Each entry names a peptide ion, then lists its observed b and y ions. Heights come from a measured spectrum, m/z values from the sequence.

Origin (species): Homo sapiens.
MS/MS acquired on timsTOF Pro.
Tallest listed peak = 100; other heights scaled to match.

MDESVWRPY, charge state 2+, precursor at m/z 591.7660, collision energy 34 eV
247.075; 100% "b(2)"
279.134; 55% "y(2)"
435.235; 70% "y(3)"
463.149; 42% "b(4)"
621.314; 81% "y(4)"
720.383; 48% "y(5)"
748.297; 36% "b(6)"
807.415; 66% "y(6)"
904.398; 52% "b(7)"
936.457; 56% "y(7)"
1051.484; 55% "y(8)"

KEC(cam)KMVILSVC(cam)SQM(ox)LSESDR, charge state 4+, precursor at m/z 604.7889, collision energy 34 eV
506.221; 75% "y(4)"
593.253; 79% "y(5)"
855.906; 9% "b(14)^2"
889.463; 100% "b(7)"
912.448; 78% "b(15)^2"

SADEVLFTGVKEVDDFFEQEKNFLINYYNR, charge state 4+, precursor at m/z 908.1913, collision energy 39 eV
274.103; 60% "b(3)"
403.146; 58% "b(4)"
452.225; 39% "y(3)"
502.214; 30% "b(5)"
615.289; 100% "y(4)"
615.298; 43% "b(6)"
672.857; 52% "y(10)^2"
729.331; 10% "y(5)"
737.378; 29% "y(11)^2"
745.872; 40% "b(14)^2"
762.367; 92% "b(7)"
801.407; 79% "y(12)^2"
803.386; 20% "b(15)^2"
842.416; 37% "y(6)"
863.415; 18% "b(8)"
865.928; 48% "y(13)^2"
920.436; 32% "b(9)"
939.463; 59% "y(14)^2"
955.500; 23% "y(7)"
1012.997; 28% "y(15)^2"
1014.975; 26% "b(18)^2"
1019.504; 7% "b(10)"
1070.510; 23% "y(16)^2"
1102.568; 23% "y(8)"
1128.024; 52% "y(17)^2"
1147.599; 16% "b(11)"
1207.573; 28% "b(21)^2"
1242.079; 31% "y(19)^2"
1264.595; 32% "b(22)^2"
1276.642; 29% "b(12)"
1306.127; 43% "y(20)^2"
1338.129; 27% "b(23)^2"
1434.696; 20% "y(23)^2"

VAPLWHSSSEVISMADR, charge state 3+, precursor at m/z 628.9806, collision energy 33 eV
492.223; 44% "y(4)"
579.255; 100% "y(5)"
659.806; 81% "y(12)^2"
692.340; 63% "y(6)"
704.388; 46% "b(6)"
752.846; 54% "y(13)^2"
809.388; 21% "y(14)^2"
857.914; 32% "y(15)^2"
893.433; 33% "y(16)^2"
920.451; 5% "y(8)"
1007.483; 25% "y(9)"
1094.515; 29% "y(10)"
1094.526; 31% "b(10)"
1181.547; 6% "y(11)"
1193.595; 33% "b(11)"
1318.606; 38% "y(12)"

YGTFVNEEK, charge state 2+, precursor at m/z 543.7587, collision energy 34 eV
221.092; 100% "b(2)"
322.140; 64% "b(3)"
405.198; 86% "y(3)"
519.241; 28% "y(4)"
618.309; 62% "y(5)"
765.378; 73% "y(6)"
866.425; 70% "y(7)"
923.447; 39% "y(8)"
940.405; 47% "b(8)"

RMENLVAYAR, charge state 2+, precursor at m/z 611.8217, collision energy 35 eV
480.257; 100% "y(4)"
531.234; 72% "b(4)"
644.318; 85% "b(5)"
692.409; 56% "y(6)"
743.387; 69% "b(6)"
806.452; 60% "y(7)"
814.424; 51% "b(7)"
935.495; 78% "y(8)"
1066.535; 100% "y(9)"

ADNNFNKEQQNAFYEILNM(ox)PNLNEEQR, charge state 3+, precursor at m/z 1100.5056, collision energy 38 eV
432.220; 55% "y(3)"
675.306; 83% "y(5)"
743.870; 81% "y(12)^2"
761.339; 100% "b(13)^2"
804.363; 70% "b(7)"
907.392; 42% "b(15)^2"
963.935; 59% "b(16)^2"
998.975; 41% "y(16)^2"
999.485; 39% "y(8)"
1020.477; 46% "b(17)^2"
1077.498; 50% "b(18)^2"
1146.521; 62% "y(9)"
1151.016; 74% "b(19)^2"
1260.564; 35% "y(10)"
1370.127; 60% "b(23)^2"
1434.648; 30% "b(24)^2"

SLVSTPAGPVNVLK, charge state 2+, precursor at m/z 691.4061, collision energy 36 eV
300.192; 62% "b(3)"
669.429; 98% "y(6)"
726.451; 100% "y(7)"
797.488; 84% "y(8)"
894.541; 39% "y(9)"
995.588; 74% "y(10)"
1082.620; 71% "y(11)"

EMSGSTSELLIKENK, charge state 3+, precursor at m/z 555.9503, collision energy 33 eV
261.156; 100% "y(2)"
390.198; 81% "y(3)"
518.293; 35% "y(4)"
537.314; 88% "y(9)^2"
631.377; 66% "y(5)"
659.864; 80% "y(12)^2"
744.461; 92% "y(6)"
986.588; 36% "y(8)"
1073.620; 28% "y(9)"

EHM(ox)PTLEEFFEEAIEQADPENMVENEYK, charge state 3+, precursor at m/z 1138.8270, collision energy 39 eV
310.176; 97% "y(2)"
626.779; 75% "y(10)^2"
682.304; 88% "y(5)"
684.293; 65% "y(11)^2"
725.329; 38% "b(6)"
803.840; 68% "b(13)^2"
904.904; 84% "y(15)^2"
924.903; 91% "b(15)^2"
1024.451; 93% "b(17)^2"
1081.965; 88% "b(18)^2"
1252.551; 23% "y(10)"
1317.554; 46% "b(22)^2"
1367.088; 73% "b(23)^2"
1367.578; 100% "y(11)"